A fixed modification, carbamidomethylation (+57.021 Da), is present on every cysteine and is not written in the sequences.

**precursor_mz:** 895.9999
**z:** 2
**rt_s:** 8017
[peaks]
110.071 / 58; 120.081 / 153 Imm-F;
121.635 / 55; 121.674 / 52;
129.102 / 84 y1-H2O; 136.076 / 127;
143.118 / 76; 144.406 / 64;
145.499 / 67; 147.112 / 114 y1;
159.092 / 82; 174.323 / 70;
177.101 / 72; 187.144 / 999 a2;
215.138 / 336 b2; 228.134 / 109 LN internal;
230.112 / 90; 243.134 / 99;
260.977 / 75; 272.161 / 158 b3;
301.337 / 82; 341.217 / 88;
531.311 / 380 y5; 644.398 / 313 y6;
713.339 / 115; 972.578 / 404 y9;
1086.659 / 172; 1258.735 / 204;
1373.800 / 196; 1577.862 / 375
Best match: TIGFDTALNTIIGLVDK
Estimated confidence: 90%
PTMs: none
Calculated monoisotopic mass: 1789.9826 Da
Matched intensity: 58%
Bonds covered: 6 of 16
From protein: ATP-dependent 6-phosphofructokinase (pfkA, P65694)
Protein positions: 138-154
Precursor neutral mass: 1789.985 Da
Specificity: one end was not made by the enzyme

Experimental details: The specimen is from Staphylococcus aureus. Proteolysis was carried out with trypsin. The peptides were measured on Orbitrap Fusion Lumos.